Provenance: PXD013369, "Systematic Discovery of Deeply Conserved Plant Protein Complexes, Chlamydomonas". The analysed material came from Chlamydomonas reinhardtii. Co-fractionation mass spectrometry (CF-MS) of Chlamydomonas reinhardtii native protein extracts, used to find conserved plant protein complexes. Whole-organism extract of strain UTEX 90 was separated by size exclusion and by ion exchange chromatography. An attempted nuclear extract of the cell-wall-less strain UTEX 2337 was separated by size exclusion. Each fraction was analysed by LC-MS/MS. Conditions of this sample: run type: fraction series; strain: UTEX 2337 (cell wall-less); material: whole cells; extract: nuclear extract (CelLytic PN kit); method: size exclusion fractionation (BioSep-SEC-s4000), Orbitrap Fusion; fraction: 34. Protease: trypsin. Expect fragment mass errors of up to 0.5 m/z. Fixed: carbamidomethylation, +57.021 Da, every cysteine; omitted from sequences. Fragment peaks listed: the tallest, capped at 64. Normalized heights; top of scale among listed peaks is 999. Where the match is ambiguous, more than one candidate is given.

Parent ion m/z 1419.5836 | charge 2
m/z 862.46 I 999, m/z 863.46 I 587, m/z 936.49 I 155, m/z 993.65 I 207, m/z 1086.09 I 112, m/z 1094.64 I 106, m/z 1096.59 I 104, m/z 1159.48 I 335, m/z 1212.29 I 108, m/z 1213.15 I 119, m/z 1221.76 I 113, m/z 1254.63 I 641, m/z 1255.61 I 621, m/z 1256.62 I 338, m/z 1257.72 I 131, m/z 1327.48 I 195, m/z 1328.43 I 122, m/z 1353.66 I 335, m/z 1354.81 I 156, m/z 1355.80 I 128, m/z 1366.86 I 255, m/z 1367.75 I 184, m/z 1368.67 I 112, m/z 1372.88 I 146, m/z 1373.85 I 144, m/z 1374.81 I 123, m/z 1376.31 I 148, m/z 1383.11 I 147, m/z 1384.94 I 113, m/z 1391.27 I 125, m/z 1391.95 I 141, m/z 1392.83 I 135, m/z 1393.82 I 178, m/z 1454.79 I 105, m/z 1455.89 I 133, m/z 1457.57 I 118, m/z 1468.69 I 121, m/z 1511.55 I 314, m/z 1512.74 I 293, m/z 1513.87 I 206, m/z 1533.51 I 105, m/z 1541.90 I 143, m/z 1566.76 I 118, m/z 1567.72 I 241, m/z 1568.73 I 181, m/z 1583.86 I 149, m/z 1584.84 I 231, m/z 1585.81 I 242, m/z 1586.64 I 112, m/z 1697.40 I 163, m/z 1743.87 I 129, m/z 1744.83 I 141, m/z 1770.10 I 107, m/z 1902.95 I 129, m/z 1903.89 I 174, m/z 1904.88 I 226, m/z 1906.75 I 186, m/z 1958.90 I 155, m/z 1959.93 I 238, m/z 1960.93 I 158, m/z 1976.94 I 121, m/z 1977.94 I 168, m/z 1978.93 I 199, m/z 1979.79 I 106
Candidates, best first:
#1 CSLYQVGQCCAGTVCTMPLECTSR	fairly high, 90%
Mods: only the fixed ones
Molecular formula: C112H184N34O40S6
Mass error: -7.3 ppm
Explained intensity: 53%
Bonds covered: 9 of 23
Residues the ladder does not order: C1-Q8, C10-A11, P18-R24
Interpreted peaks:
m/z 862.46 I 999 ion y7, m/z 863.46 I 587 ion y7 13C, m/z 936.49 I 155 ion b8, m/z 993.65 I 207 ion y8, m/z 1086.09 I 112 ion none, m/z 1094.64 I 106 ion y9, m/z 1096.59 I 104 ion b9, m/z 1159.48 I 335 ion none, m/z 1212.29 I 108 ion none, m/z 1213.15 I 119 ion none, m/z 1221.76 I 113 ion none, m/z 1254.63 I 641 ion y10, m/z 1255.61 I 621 ion y10 13C, m/z 1256.62 I 338 ion none, m/z 1257.72 I 131 ion none, m/z 1327.48 I 195 ion b11, m/z 1328.43 I 122 ion b11 13C, m/z 1353.66 I 335 ion y11, m/z 1354.81 I 156 ion y11 13C, m/z 1355.80 I 128 ion none, m/z 1366.86 I 255 ion none, m/z 1367.75 I 184 ion none, m/z 1368.67 I 112 ion none, m/z 1372.88 I 146 ion none, m/z 1373.85 I 144 ion none, m/z 1374.81 I 123 ion none, m/z 1376.31 I 148 ion none, m/z 1383.11 I 147 ion none, m/z 1384.94 I 113 ion none, m/z 1391.27 I 125 ion none, m/z 1391.95 I 141 ion none, m/z 1392.83 I 135 ion none, m/z 1393.82 I 178 ion none, m/z 1454.79 I 105 ion y12, m/z 1455.89 I 133 ion none, m/z 1457.57 I 118 ion none, m/z 1468.69 I 121 ion b13-NH3, m/z 1511.55 I 314 ion y13, m/z 1512.74 I 293 ion y13 13C, m/z 1513.87 I 206 ion none, m/z 1533.51 I 105 ion none, m/z 1541.90 I 143 ion none, m/z 1566.76 I 118 ion b14-H2O, m/z 1567.72 I 241 ion b14-NH3, m/z 1568.73 I 181 ion b14-NH3 13C, m/z 1583.86 I 149 ion none, m/z 1584.84 I 231 ion b14, m/z 1585.81 I 242 ion b14 13C, m/z 1586.64 I 112 ion none, m/z 1697.40 I 163 ion none, m/z 1743.87 I 129 ion none, m/z 1744.83 I 141 ion none, m/z 1770.10 I 107 ion none, m/z 1902.95 I 129 ion y16, m/z 1903.89 I 174 ion y16 13C, m/z 1904.88 I 226 ion none, m/z 1906.75 I 186 ion none, m/z 1958.90 I 155 ion b17-H2O, m/z 1959.93 I 238 ion none, m/z 1960.93 I 158 ion none, m/z 1976.94 I 121 ion b17, m/z 1977.94 I 168 ion b17 13C, m/z 1978.93 I 199 ion none, m/z 1979.79 I 106 ion none